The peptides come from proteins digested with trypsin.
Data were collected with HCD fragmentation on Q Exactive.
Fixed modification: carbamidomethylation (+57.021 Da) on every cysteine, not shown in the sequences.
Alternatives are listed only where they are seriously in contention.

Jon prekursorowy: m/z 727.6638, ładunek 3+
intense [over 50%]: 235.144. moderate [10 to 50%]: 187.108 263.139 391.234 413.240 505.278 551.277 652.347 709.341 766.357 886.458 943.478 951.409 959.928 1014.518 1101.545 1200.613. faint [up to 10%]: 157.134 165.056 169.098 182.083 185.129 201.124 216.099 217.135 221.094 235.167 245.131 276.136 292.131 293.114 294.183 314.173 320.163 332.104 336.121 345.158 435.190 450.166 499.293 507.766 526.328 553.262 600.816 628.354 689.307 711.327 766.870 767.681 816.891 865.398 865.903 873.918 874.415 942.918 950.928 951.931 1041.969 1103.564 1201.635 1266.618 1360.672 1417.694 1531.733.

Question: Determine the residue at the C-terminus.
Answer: The residue is lysine (K).

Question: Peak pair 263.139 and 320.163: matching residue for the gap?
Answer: Taking the difference yields 57.024, in agreement with glycine (G), residue mass 57.021.

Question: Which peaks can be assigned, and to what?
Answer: 169.098 is internal VS-H2O; 187.108 is internal VS; 216.099 is internal NT; 221.094 is internal YG; 235.144 is a2; 245.131 is b2-H2O; 263.139 is b2; 294.183 is y2; 320.163 is b3; 332.104 is internal NGC; 336.121 is internal YGD; 391.234 is y3; 435.190 is b4; 450.166 is internal YGDN; 505.278 is y4; 507.766 is y9++; 551.277 is y10++; 600.816 is y11++; 652.347 is y5; 709.341 is y13++; 766.357 is y14++; 816.891 is y15++; 865.398 is y16-NH3++; 873.918 is y16++; 874.415 is y16++ M+1; 886.458 is y7; 943.478 is y8; 950.928 is y18-H2O++; 951.409 is y18-NH3++; 959.928 is y18++; 1014.518 is y9; 1101.545 is y10; 1200.613 is y11; 1360.672 is y12; 1417.694 is y13; 1531.733 is y14

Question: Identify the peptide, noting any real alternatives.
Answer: VYGDNTNGCVSAGPHFNPFK
Match probability: 99%
Competing matches: none in contention

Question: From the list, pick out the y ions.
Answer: y2, y3, y4, y5, y7, y8, y9, y10, y11, y12, y13, y14, y15, y16 and y18.

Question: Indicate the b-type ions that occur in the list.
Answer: b2, b3 and b4.